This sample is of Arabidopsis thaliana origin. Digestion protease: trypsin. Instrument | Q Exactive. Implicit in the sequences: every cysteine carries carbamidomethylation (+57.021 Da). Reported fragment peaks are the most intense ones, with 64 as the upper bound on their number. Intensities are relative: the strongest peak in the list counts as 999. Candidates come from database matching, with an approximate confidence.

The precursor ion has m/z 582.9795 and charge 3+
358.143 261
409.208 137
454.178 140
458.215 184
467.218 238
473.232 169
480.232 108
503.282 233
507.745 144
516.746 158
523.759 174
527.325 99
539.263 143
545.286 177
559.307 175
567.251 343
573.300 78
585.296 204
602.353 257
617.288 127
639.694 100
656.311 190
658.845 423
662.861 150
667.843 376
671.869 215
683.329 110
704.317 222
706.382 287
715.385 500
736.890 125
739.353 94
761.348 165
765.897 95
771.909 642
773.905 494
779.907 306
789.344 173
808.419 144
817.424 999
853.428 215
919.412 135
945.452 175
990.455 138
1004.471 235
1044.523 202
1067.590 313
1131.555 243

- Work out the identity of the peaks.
  b8^2 409.208 | b10^2 473.232 | y5 503.282 | b11^2 523.759 | a6 539.263 | y17^3 545.286 | b6 567.251 | b12^2 573.300 | y6 602.353 | b15-18^2 706.382 | b15^2 715.385 | y15-17^2 736.890 | b16^2 771.909 | y16^2 773.905 | y17-18^2 808.419 | y17^2 817.424 | b10 945.452 | y11 1067.590

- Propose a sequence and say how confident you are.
  LSGGDHIHAGTVVGKLEG 99%